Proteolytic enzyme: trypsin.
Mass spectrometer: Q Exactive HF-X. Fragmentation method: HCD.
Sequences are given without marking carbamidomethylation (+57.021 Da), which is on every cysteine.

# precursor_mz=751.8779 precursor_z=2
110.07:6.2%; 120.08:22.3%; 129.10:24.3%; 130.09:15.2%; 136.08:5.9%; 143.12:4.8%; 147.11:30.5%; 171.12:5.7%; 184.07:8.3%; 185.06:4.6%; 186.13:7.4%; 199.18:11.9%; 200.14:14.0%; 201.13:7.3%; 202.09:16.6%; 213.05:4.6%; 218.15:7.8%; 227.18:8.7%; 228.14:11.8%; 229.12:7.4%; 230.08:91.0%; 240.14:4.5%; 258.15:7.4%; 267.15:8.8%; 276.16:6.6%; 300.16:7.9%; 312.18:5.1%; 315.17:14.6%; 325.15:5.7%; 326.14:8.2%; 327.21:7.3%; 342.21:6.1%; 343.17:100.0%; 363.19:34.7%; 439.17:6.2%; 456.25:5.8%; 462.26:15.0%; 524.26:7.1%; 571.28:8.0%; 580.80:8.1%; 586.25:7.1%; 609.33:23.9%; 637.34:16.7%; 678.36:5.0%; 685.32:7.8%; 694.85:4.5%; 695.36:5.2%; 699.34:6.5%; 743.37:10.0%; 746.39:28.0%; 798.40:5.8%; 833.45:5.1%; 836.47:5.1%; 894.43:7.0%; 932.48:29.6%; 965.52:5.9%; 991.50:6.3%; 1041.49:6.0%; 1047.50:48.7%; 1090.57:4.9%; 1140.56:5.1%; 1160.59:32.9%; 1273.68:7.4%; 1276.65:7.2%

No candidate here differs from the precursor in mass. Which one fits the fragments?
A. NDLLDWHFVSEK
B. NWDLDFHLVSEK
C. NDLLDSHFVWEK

A; NDLLDWHFVSEK. For the b and y ions, the match counts are 21 for A, 7 for B and 15 for C.

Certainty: very high
Explained peaks: 343.17 b3; 230.08 b2; 1047.50 y8; 363.19 y3; 1160.59 y9; 147.11 y1; 932.48 y7; 746.39 y6; 129.10 y1-H2O; 609.33 y5; 120.08 immonium F; 637.34 y10^2+; 202.09 a2; 130.09 y1-NH3; 462.26 y4; 315.17 a3; 199.18 int. LL-CO; 743.37 parent-NH3^2+; 227.18 int. LL; 326.14 b3-NH3; 580.80 y9^2+; 571.28 b5; 258.15 y2-H2O; 1273.68 y10; 229.12 int. DL; 201.13 int. DL-CO; 524.26 y8^2+; 586.25 int. DWHF; 894.43 b7; 276.16 y2; 110.07 immonium H; 342.21 int. DLL; 1041.49 b8; 456.25 b4; 325.15 b3-H2O; 695.36 y11^2+ isotope; 1140.56 b9; 213.05 b2-NH3; 694.85 y11^2+